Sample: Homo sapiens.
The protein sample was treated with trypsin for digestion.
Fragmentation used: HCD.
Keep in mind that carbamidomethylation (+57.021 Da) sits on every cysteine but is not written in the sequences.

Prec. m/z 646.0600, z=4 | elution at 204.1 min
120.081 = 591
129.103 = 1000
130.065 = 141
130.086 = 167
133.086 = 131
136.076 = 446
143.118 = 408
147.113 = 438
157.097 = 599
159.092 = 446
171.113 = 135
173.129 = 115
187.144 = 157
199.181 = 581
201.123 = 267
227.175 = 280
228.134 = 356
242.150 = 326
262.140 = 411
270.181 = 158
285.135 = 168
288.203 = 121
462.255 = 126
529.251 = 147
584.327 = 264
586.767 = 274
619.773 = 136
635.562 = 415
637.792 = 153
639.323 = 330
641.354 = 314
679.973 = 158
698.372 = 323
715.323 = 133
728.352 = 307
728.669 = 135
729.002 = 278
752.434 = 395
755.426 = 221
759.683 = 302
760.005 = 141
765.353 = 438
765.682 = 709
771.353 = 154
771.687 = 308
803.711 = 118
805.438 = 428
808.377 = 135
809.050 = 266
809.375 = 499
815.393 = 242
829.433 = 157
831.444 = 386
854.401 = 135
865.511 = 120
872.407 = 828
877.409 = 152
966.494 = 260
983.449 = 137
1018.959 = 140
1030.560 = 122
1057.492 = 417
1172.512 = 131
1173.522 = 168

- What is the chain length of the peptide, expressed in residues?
  Residue count: 22.

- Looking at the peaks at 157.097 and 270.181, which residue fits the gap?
  The difference is 113.084, which corresponds to leucine or isoleucine (L/I), residue mass 113.084.

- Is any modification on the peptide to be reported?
  Yes: carbamylation on the N-terminus.

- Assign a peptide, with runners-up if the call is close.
  (carb)-LIQFHFHWGSLDGQGSEHTVDK
Assignment confidence: 99%

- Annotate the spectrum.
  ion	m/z
immonium F	120.081
a1	129.103
y1-17	130.086
y1	147.113
b1	157.097
immonium W	159.092
internal SL-28	173.129
internal SL	201.123
internal IQ	242.150
y2	262.140
b2	270.181
internal FH	285.135
y4	462.255
y10^2	529.251
y11^2	586.767
y14^2	715.323
y6	728.352
y19^3	728.669
y19^3 iso1	729.002
y20^3	771.353
y20^3 iso1	771.687
y15^2	808.377
y21^3	809.050
y7	815.393
b6	829.433
y8-18	854.401
y8	872.407
b7	966.494
y9-17	983.449
y18^2	1018.959
y10	1057.492
y11	1172.512
y11 iso1	1173.522

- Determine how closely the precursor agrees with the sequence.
  That is an error of -1.4 ppm, since the calculated m/z is 646.0609.

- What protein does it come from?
  Carbonic anhydrase 2 (CA2, P00918), residues 90 to 111.

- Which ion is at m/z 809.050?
  At m/z 809.050 the ion is y21^3, which denotes the last 21 residues (IQFHFHWGSLDGQGSEHTVDK), charge 3+.